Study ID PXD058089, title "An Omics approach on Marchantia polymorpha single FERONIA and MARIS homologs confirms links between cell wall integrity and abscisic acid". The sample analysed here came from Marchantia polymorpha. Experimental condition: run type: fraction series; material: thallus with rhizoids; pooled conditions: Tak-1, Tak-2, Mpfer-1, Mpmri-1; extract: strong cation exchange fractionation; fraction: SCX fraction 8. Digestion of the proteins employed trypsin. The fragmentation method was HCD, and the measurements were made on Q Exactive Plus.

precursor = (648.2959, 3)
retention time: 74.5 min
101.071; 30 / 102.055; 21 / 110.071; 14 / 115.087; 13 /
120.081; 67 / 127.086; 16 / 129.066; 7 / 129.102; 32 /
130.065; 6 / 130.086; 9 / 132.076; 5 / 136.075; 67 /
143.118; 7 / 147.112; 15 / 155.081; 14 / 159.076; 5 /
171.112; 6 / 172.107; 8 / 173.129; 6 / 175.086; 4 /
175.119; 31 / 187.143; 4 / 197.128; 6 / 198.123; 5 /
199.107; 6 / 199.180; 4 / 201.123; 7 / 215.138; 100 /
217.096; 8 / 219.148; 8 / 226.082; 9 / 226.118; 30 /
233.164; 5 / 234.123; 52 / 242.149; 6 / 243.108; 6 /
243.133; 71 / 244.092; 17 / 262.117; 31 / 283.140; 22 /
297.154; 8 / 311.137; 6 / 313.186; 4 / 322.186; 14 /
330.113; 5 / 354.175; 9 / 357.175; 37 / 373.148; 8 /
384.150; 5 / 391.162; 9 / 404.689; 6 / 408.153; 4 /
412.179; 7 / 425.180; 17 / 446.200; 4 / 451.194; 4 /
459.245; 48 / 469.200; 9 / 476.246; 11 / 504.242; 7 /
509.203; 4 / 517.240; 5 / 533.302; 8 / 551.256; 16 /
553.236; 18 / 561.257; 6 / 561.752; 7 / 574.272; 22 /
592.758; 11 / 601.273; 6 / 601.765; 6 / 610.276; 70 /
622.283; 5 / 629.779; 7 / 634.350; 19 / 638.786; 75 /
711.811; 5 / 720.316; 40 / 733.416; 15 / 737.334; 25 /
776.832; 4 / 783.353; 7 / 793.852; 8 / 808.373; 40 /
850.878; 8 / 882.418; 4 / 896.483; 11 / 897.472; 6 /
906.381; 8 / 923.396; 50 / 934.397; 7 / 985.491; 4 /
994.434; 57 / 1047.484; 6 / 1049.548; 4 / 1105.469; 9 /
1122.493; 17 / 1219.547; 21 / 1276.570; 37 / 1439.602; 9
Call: LENFYGPQADAYDHFR
Probability correct: 0.99
Also possible: -
Modifications: none; Calculated mass: 1941.8646 Da; Mass error: +0.7 ppm; Bond coverage: 14 of 15; Neutral mass: 1941.866 Da; Residues the ladder does not order: L1-E2
Annotation: y1 (175.12); y2 (322.19); y3 (459.25); y4 (574.27); y5 (737.33); y6 (808.37); y6^2+ (404.69); y7 (923.40); y8 (994.43); y9 (1122.49); y9^2+ (561.75); y10 (1219.55); y10^2+ (610.28); y11 (1276.57); y11^2+ (638.79); y12^2+ (720.32); y13^2+ (793.85); y14^2+ (850.88); b2 (243.13); b3 (357.18); b4 (504.24); y9-17 (1105.47); y9-17^2+ (553.24); y10-18^2+ (601.27); y10-17^2+ (601.77); y11-18^2+ (629.78); y12-17^2+ (711.81); a2 (215.14); a4 (476.25); int. GP-28 (127.09); int. GP (155.08); int. PQ-28 (198.12); int. EN-18 (226.08); int. PQ (226.12); int. NF-28 (234.12); int. EN (244.09); int. NF (262.12); int. GPQ (283.14); int. PQA (297.15); int. FY (311.14); int. GPQA (354.18); int. ENF-18 (373.15); int. ENF (391.16); int. PQAD (412.18); int. NFY (425.18); int. YGPQ (446.20); immonium Q (101.07); immonium E (102.06); immonium H (110.07); immonium F (120.08); immonium Y (136.08)